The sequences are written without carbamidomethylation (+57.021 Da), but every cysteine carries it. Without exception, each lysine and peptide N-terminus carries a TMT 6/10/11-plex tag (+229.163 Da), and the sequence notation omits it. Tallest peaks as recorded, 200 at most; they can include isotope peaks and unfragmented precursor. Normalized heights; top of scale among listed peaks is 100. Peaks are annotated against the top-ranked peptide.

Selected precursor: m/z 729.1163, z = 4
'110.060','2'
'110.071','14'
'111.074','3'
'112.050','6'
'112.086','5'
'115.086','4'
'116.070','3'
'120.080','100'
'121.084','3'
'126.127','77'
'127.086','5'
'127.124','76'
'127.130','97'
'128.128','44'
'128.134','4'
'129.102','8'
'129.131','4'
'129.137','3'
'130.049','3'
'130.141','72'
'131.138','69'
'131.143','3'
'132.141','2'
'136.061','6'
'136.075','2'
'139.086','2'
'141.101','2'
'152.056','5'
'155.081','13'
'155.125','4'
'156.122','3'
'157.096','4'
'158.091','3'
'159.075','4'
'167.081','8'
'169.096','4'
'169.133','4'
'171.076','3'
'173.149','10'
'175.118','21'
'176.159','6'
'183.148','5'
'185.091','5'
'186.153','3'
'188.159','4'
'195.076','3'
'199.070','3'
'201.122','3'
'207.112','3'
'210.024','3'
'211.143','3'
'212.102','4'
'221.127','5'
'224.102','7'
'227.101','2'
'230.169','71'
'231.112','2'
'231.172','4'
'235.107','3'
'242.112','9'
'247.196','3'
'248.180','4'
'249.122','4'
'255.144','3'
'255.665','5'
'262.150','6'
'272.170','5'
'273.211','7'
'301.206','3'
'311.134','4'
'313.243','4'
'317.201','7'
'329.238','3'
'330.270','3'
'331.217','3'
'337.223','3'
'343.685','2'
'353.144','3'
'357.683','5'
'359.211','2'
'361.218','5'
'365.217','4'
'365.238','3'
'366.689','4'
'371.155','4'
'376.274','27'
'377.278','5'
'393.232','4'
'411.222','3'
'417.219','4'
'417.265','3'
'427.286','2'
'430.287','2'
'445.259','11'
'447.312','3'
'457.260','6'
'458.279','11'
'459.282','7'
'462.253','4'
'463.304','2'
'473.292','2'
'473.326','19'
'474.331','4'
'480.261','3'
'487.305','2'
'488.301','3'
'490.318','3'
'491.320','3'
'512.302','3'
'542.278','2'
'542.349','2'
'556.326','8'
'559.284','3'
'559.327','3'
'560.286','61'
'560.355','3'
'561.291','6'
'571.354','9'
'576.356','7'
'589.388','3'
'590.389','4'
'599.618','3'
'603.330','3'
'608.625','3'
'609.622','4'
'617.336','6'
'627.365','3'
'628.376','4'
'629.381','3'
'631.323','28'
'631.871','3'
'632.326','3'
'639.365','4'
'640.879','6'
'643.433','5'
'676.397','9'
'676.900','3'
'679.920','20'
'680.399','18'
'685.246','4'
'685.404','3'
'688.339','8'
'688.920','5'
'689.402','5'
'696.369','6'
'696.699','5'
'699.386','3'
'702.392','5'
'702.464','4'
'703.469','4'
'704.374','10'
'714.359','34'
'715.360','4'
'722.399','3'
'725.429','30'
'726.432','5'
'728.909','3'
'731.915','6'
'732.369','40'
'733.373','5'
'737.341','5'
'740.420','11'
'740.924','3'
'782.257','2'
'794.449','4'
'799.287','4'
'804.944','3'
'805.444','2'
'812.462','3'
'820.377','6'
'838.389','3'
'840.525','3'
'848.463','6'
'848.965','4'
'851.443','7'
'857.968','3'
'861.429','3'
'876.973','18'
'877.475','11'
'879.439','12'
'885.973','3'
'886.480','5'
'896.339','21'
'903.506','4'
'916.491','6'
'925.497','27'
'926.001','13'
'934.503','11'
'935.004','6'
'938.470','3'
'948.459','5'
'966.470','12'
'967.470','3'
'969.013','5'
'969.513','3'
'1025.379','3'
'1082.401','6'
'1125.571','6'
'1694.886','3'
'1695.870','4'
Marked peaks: imm. R-NH3 = 112.09, imm. F = 120.08, imm. F iso1 = 121.08, tag reporter = 126.13, int PG-CO = 127.09, tag reporter = 127.12, tag reporter = 127.13, tag reporter = 128.13, tag reporter = 128.13, tag reporter = 129.13, tag reporter = 129.14, tag reporter = 130.14, tag reporter = 131.14, tag reporter = 131.14, tag reporter iso1 = 132.14, int PG = 155.08, int SP-CO = 157.10, y_1-NH3 = 158.09, int SP-H2O = 167.08, y_1 = 175.12, int PI-CO = 183.15, int SP = 185.09, int FS-CO = 207.11, int PI = 211.14, int TF-CO = 221.13, int SPG-H2O = 224.10, whole tag = 230.17, int TF-H2O = 231.11, whole tag iso1 = 231.17, int FS = 235.11, int SPG = 242.11, int TF = 249.12, y_2 = 262.15, b_1 = 317.20, y_3 = 361.22, int PGPI = 365.22, int PGSE = 371.16, a_2 = 417.27, b_2 = 445.26, int EK = 487.31, b_3-H2O = 542.28, b_3 = 560.29, b_3 iso1 = 561.29, y_5 = 571.35, y_9-H3PO4^2 = 576.36, a_4 = 603.33, y_6 = 628.38, y_6 iso1 = 629.38, b_4 = 631.32, b_4 iso1 = 632.33, y_10-H3PO4^2 = 640.88, y_11-H3PO4^2 = 676.40, y_11-H3PO4^2 iso1 = 676.90, a_5 = 704.37, b_5-H2O = 714.36, b_5-H2O iso1 = 715.36, y_7 = 725.43, y_7 iso1 = 726.43, b_5 = 732.37, b_5 iso1 = 733.37, y_12-H3PO4^2 = 740.42, y_12-H3PO4^2 iso1 = 740.92, y_8-H3PO4 = 794.45, y_13-H3PO4^2 = 804.94, y_13-H3PO4^2 iso1 = 805.44, y_14-H3PO4^2 = 848.46, y_14-H3PO4^2 iso1 = 848.97, a_6 = 851.44, b_6-H2O = 861.43, y_15-H3PO4^2 = 876.97, y_15-H3PO4^2 iso1 = 877.48, b_6 = 879.44, y_16-H3PO4^2 = 925.50, y_16-H3PO4^2 iso1 = 926.00, a_7 = 938.47, b_7-H2O = 948.46, b_7 = 966.47, b_7 iso1 = 967.47, y_17-H3PO4^2 = 969.01, y_17-H3PO4^2 iso1 = 969.51
ID: SQDATFSPGSEQAEKS[Phospho]PGPIVSR (confident, 99%)
Modifications: phosphorylation on S16
Mass error: +1.3 ppm
Intensity explained: 68%
Bond coverage: 13 of 22
From protein: Zinc finger C3HC-type protein 1 (ZC3HC1, Q86WB0)
Position in protein: 329-351
Taxon: Homo sapiens
Precursor neutral mass: 2912.436 Da

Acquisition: In terms of species, the sample is from Homo sapiens. Enzyme: trypsin. Acquisition instrument: Q Exactive.